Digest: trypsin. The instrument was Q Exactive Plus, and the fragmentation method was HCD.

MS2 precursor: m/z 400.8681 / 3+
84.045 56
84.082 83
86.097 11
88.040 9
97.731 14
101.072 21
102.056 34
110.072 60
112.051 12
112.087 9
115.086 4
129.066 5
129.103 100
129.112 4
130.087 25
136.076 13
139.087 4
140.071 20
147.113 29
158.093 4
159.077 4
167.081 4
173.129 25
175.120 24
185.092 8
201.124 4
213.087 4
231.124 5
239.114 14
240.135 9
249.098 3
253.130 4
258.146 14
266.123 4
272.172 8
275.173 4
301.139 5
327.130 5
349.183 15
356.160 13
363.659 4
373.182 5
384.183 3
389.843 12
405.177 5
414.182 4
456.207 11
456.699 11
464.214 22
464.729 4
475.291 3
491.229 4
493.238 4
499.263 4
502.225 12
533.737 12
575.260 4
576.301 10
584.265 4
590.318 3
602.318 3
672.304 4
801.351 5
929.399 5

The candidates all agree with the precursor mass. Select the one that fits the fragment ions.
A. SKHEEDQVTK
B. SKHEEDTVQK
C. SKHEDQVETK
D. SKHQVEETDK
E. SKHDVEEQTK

Answer: B
Matched fragment ions of the b and y series: 5 for A, 7 for B, 2 for C, 2 for D and 3 for E.

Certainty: 0.99
Annotation: immonium E-H2O = 84.045, immonium K-NH3 = 84.082, immonium D = 88.040, immonium Q = 101.072, immonium E = 102.056, immonium H = 110.072, y_1-H2O = 129.103, y_1-NH3 = 130.087, y_1 = 147.113, y_2-NH3 = 258.146, y_2 = 275.173, b_6^2+ = 363.659, b_7-H2O^2+ = 405.177, b_7^2+ = 414.182, y_4 = 475.291, y_8^2+ = 493.238, y_5 = 590.318